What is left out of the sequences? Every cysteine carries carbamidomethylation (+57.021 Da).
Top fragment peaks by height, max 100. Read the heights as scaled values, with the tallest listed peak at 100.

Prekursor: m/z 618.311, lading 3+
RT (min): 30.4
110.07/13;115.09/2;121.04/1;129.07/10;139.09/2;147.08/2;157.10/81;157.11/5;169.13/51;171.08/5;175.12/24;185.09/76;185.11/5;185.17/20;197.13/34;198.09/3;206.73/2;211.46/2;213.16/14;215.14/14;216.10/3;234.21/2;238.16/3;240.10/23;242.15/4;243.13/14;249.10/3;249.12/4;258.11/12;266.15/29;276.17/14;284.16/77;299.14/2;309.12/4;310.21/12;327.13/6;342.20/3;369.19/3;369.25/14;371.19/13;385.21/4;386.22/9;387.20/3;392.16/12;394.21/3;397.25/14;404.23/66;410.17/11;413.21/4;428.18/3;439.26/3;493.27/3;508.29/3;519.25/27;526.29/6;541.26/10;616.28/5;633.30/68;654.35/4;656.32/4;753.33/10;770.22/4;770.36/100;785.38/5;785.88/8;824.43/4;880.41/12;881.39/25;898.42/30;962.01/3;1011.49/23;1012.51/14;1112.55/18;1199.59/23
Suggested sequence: SPVLEQSTLQHNN[+0.9840]QTR, almost certain, 98%
Modifications: deamidation on N13
Explained intensity: 86%
Bond coverage: 13 of 15
From protein: DNA-(apurinic or apyrimidinic site) endonuclease 2 (APEX2, Q9UBZ4)
Location: 349-364
Species: Homo sapiens
Precursor neutral mass: 1851.911 Da
Fragment annotation: 110.07 (imm H), 157.10 (a2+), 157.11 (y1-H2O+), 169.13 (PV-CO internal), 175.12 (y1+), 185.09 (b2+), 185.17 (VL-CO internal), 197.13 (PV internal), 198.09 (QS-H2O internal), 213.16 (VL internal), 215.14 (TL internal), 216.10 (QS internal), 240.10 (EQ-H2O internal), 242.15 (LQ internal), 243.13 (LE internal), 258.11 (EQ internal), 266.15 (b3-H2O+), 276.17 (y2+), 284.16 (b3+), 310.21 (PVL internal), 342.20 (VLE internal), 369.25 (a4+), 371.19 (LEQ internal), 386.22 (y3-H2O+), 387.20 (y3-NH3+), 397.25 (b4+), 404.23 (y3+), 439.26 (PVLE internal), 519.25 (y4+), 526.29 (b5+), 616.28 (y5-NH3+), 633.30 (y5+), 654.35 (b6+), 753.33 (y6-NH3+), 770.36 (y6+), 785.38 (y13++), 785.88 (y13++ isotope), 824.43 (b8-H2O+), 880.41 (y7-H2O+), 881.39 (y7-NH3+), 898.42 (y7+), 1112.55 (y9+), 1199.59 (y10+)

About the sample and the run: The biological source of the sample is Homo sapiens. The spectra were recorded with HCD fragmentation.